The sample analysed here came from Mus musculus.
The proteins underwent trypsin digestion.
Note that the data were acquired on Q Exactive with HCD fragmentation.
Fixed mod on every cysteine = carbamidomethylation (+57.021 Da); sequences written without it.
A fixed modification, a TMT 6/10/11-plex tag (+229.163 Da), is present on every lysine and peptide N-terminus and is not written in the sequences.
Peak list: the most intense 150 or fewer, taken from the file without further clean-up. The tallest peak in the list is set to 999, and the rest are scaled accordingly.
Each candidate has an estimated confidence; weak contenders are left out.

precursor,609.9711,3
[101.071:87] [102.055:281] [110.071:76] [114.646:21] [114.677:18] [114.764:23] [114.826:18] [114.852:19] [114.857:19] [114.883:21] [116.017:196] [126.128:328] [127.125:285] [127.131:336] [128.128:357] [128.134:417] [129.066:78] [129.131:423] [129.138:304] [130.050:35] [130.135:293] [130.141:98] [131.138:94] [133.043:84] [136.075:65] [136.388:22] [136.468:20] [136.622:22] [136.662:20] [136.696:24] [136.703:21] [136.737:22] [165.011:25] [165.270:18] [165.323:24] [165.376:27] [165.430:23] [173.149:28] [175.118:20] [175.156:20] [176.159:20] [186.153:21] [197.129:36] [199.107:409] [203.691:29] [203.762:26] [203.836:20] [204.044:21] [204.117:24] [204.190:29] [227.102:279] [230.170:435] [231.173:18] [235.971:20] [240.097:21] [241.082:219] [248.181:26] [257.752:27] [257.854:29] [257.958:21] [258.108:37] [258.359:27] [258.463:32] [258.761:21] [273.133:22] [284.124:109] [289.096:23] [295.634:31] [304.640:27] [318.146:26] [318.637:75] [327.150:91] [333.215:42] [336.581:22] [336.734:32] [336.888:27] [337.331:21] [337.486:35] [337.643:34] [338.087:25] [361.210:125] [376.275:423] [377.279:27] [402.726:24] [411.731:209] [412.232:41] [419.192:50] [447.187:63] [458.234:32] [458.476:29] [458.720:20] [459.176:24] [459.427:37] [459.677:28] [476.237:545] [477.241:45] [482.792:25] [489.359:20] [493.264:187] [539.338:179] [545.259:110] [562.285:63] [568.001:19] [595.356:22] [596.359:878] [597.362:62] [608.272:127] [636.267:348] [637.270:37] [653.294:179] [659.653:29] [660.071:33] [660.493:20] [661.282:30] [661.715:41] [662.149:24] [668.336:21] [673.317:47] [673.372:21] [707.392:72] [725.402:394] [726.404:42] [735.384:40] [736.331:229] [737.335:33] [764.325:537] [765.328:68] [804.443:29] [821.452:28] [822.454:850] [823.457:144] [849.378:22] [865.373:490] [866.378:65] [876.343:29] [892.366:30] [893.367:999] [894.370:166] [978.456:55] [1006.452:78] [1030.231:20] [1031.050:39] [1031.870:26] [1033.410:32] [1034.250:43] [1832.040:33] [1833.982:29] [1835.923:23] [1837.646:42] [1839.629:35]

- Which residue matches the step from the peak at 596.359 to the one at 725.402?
  Observed 129.043, residue mass 129.043, matched to glutamate (E).

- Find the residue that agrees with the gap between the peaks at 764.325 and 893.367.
  The match is glutamate (E): gap 129.042, residue mass 129.043.

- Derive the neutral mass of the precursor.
  That works out to 1826.891 Da: (m/z − 1.00728) × 3.

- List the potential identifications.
  MDCQEIPEGYK - confident

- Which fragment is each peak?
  {"101.07": "Q immonium", "102.06": "E immonium", "126.13": "reporter ion", "127.13": "reporter ion", "127.13": "reporter ion", "128.13": "reporter ion", "128.13": "reporter ion", "129.13": "reporter ion", "129.14": "reporter ion", "130.14": "reporter ion", "130.14": "reporter ion", "131.14": "reporter ion", "133.04": "C(cam) immonium", "136.08": "Y immonium", "199.11": "PE-CO internal", "227.10": "PE internal", "230.17": "whole tag", "231.17": "whole tag iso1", "240.10": "QE-H2O internal", "258.11": "QE internal", "284.12": "PEG internal", "289.10": "CQ internal", "333.22": "a1", "361.21": "b1", "376.28": "y1", "377.28": "y1 iso1", "402.73": "y5-H2O++", "411.73": "y5++", "412.23": "y5++ iso1", "447.19": "PEGY internal", "476.24": "b2", "477.24": "b2 iso1", "539.34": "y2", "596.36": "y3", "597.36": "y3 iso1", "608.27": "a3", "636.27": "b3", "637.27": "b3 iso1", "707.39": "y4-H2O", "725.40": "y4", "726.40": "y4 iso1", "736.33": "a4", "737.34": "a4 iso1", "764.33": "b4", "765.33": "b4 iso1", "804.44": "y5-H2O", "822.45": "y5", "823.46": "y5 iso1", "865.37": "a5", "866.38": "a5 iso1", "876.34": "b5-NH3", "893.37": "b5", "894.37": "b5 iso1", "978.46": "a6", "1006.45": "b6"}

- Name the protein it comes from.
  Filamin-B (Flnb, Q80X90), residues 2429 to 2439.

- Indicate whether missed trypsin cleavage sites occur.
  Missed sites: 0.